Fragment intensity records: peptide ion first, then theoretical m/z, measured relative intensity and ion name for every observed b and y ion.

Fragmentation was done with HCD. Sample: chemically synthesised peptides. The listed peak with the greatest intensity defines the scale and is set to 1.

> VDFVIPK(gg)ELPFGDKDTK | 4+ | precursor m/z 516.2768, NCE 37
#1 147.113, 0.15 <y1+>
#2 215.103, 0.37 <b2+>
#3 246.145, 0.01 <y4++>
#4 248.160, 0.76 <y2+>
#5 332.169, 0.02 <y6++>
#6 362.171, 1.00 <b3+>
#7 405.703, 0.01 <y7++>
#8 454.230, 0.21 <y8++>
#9 461.239, 0.15 <b4+>
#10 491.282, 0.22 <y4+>
#11 496.928, 0.12 <y12+++>
#12 510.772, 0.02 <y9++>
#13 534.623, 0.01 <y13+++>
#14 574.324, 0.02 <b5+>
#15 606.309, 0.06 <y5+>
#16 639.332, 0.01 <b16+++>
#17 663.331, 0.37 <y6+>
#18 696.362, 0.07 <y11++>
#19 744.888, 0.59 <y12++>
#20 801.430, 0.05 <y13++>
#21 810.399, 0.21 <y7+>
#22 907.452, 0.43 <y8+>
#23 1020.536, 0.08 <y9+>
#24 1149.579, 0.08 <y10+>
#25 1391.717, 0.02 <y11+>
#26 1488.769, 0.02 <y12+>

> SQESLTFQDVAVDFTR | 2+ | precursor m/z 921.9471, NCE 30
#1 175.119, 0.12 <y1+>
#2 216.098, 0.56 <b2+>
#3 276.167, 0.08 <y2+>
#4 345.140, 0.24 <b3+>
#5 423.235, 0.35 <y3+>
#6 432.173, 0.13 <b4+>
#7 538.262, 0.36 <y4+>
#8 545.257, 0.08 <b5+>
#9 637.330, 0.17 <y5+>
#10 646.304, 0.09 <b6+>
#11 708.367, 0.49 <y6+>
#12 807.436, 0.37 <y7+>
#13 814.402, 0.02 <y14++>
#14 922.463, 0.58 <y8+>
#15 1050.521, 0.54 <y9+>
#16 1197.590, 0.71 <y10+>
#17 1298.638, 1.00 <y11+>
#18 1411.722, 0.19 <y12+>
#19 1498.754, 0.25 <y13+>
#20 1627.796, 0.10 <y14+>

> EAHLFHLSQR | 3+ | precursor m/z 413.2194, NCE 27
#1 175.119, 0.10 <y1+>
#2 201.087, 0.02 <b2+>
#3 252.150, 0.06 <y4++>
#4 303.178, 0.08 <y2+>
#5 320.680, 0.39 <y5++>
#6 338.146, 0.08 <b3+>
#7 368.182, 0.08 <b6++>
#8 390.210, 1.00 <y3+>
#9 394.214, 0.24 <y6++>
#10 450.756, 0.33 <y7++>
#11 503.294, 0.80 <y4+>
#12 519.286, 0.27 <y8++>
#13 554.804, 0.04 <y9++>
#14 598.298, 0.06 <b5+>
#15 640.353, 0.14 <y5+>
#16 735.357, 0.06 <b6+>
#17 787.421, 0.14 <y6+>
#18 900.505, 0.04 <y7+>

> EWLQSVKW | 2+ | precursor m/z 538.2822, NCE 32
#1 205.097, 0.48 <y1+>
#2 316.129, 0.30 <b2+>
#3 333.192, 1.00 <y2+>
#4 380.721, 0.06 <y6++>
#5 432.261, 0.14 <y3+>
#6 519.293, 0.55 <y4+>
#7 647.351, 0.38 <y5+>
#8 760.435, 0.53 <y6+>
#9 871.467, 0.11 <b7+>
#10 946.515, 0.04 <y7+>

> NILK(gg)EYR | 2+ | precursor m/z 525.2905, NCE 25
#1 175.119, 0.05 <y1+>
#2 228.134, 0.33 <b2+>
#3 338.182, 0.10 <y2+>
#4 341.218, 0.09 <b3+>
#5 411.727, 0.26 <y5++>
#6 467.225, 0.13 <y3+>
#7 468.269, 0.17 <y6++>
#8 583.356, 0.03 <b4+>
#9 709.363, 0.41 <y4+>
#10 712.399, 0.02 <b5+>
#11 822.447, 1.00 <y5+>
#12 875.462, 0.01 <b6+>
#13 935.531, 0.03 <y6+>

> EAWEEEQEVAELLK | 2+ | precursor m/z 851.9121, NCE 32
#1 147.113, 0.55 <y1+>
#2 201.087, 0.34 <b2+>
#3 260.197, 0.56 <y2+>
#4 373.281, 0.47 <y3+>
#5 387.166, 0.39 <b3+>
#6 502.324, 0.46 <y4+>
#7 516.209, 0.29 <b4+>
#8 573.361, 0.81 <y5+>
#9 645.251, 0.16 <b5+>
#10 672.429, 0.50 <y6+>
#11 801.472, 0.61 <y7+>
#12 929.530, 0.68 <y8+>
#13 1058.573, 0.84 <y9+>
#14 1187.615, 1.00 <y10+>
#15 1316.658, 0.88 <y11+>

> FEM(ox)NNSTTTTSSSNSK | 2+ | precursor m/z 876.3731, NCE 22
#1 147.113, 0.03 <y1+>
#2 234.145, 0.11 <y2+>
#3 277.118, 0.07 <b2+>
#4 348.188, 0.11 <y3+>
#5 424.154, 0.21 <b3+>
#6 435.220, 0.19 <y4+>
#7 522.252, 0.27 <y5+>
#8 538.197, 0.11 <b4+>
#9 609.284, 0.43 <y6+>
#10 652.240, 0.32 <b5+>
#11 710.332, 0.45 <y7+>
#12 738.318, 1.00 <y14++>
#13 739.272, 0.18 <b6+>
#14 802.839, 0.13 <y15++>
#15 811.379, 0.49 <y8+>
#16 840.319, 0.13 <b7+>
#17 912.427, 0.55 <y9+>
#18 941.367, 0.13 <b8+>
#19 1013.475, 0.42 <y10+>
#20 1042.415, 0.09 <b9+>
#21 1100.507, 0.49 <y11+>
#22 1143.462, 0.09 <b10+>
#23 1214.550, 0.13 <y12+>
#24 1230.494, 0.04 <b11+>
#25 1317.526, 0.03 <b12+>
#26 1328.592, 0.23 <y13+>
#27 1475.628, 0.03 <y14+>

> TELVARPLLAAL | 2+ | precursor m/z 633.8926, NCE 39
#1 132.102, 0.44 <y1+>
#2 203.139, 0.38 <y2+>
#3 231.098, 1.00 <b2+>
#4 274.176, 0.02 <y3+>
#5 335.698, 0.03 <b6++>
#6 344.182, 0.28 <b3+>
#7 384.224, 0.02 <b7++>
#8 440.766, 0.03 <b8++>
#9 443.250, 0.04 <b4+>
#10 497.308, 0.02 <b9++>
#11 514.287, 0.01 <b5+>
#12 597.397, 0.03 <y6+>
#13 670.388, 0.17 <b6+>
#14 753.498, 0.08 <y7+>
#15 767.441, 0.01 <b7+>
#16 824.535, 0.36 <y8+>
#17 880.525, 0.24 <b8+>
#18 923.604, 0.33 <y9+>
#19 993.609, 0.20 <b9+>
#20 1036.688, 0.59 <y10+>
#21 1064.646, 0.22 <b10+>
#22 1135.683, 0.08 <b11+>

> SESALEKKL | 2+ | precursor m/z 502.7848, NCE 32
#1 132.102, 0.08 <y1+>
#2 217.082, 1.00 <b2+>
#3 260.197, 0.31 <y2+>
#4 304.114, 0.24 <b3+>
#5 315.713, 0.07 <y5++>
#6 375.151, 0.04 <b4+>
#7 388.292, 0.31 <y3+>
#8 394.747, 0.32 <y7++>
#9 459.269, 0.06 <y8++>
#10 517.334, 0.20 <y4+>
#11 630.419, 0.34 <y5+>
#12 701.456, 0.25 <y6+>
#13 788.488, 0.88 <y7+>

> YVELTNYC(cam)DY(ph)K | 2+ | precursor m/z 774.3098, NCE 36
#1 147.113, 0.21 <y1+>
#2 263.139, 0.97 <b2+>
#3 390.142, 1.00 <y2+>
#4 392.182, 0.46 <b3+>
#5 505.169, 0.65 <y3+>
#6 665.200, 0.80 <y4+>
#7 828.263, 0.56 <y5+>
#8 942.306, 0.41 <y6+>
#9 1043.354, 0.72 <y7+>
#10 1156.438, 0.30 <y8+>
#11 1285.481, 0.08 <y9+>

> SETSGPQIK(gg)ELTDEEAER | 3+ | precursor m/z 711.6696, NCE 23
#1 175.119, 0.06 <y1+>
#2 217.082, 0.41 <b2+>
#3 304.162, 0.05 <y2+>
#4 318.130, 0.12 <b3+>
#5 375.199, 0.04 <y3+>
#6 405.162, 0.04 <b4+>
#7 425.183, 0.06 <y7++>
#8 462.183, 0.03 <b5+>
#9 504.241, 0.10 <y4+>
#10 521.762, 0.04 <b9++>
#11 586.283, 0.10 <b10++>
#12 633.284, 0.11 <y5+>
#13 642.825, 0.09 <b11++>
#14 667.315, 0.16 <y10++>
#15 693.349, 0.17 <b12++>
#16 723.857, 0.08 <y11++>
#17 748.311, 0.23 <y6+>
#18 787.886, 0.05 <y12++>
#19 800.378, 0.08 <b8+>
#20 836.413, 0.30 <y13++>
#21 849.358, 0.48 <y7+>
#22 864.924, 0.43 <y14++>
#23 908.440, 0.53 <y15++>
#24 958.963, 1.00 <y16++>
#25 962.443, 0.18 <y8+>
#26 1091.485, 0.14 <y9+>
#27 1171.559, 0.07 <b10+>
#28 1333.623, 0.04 <y10+>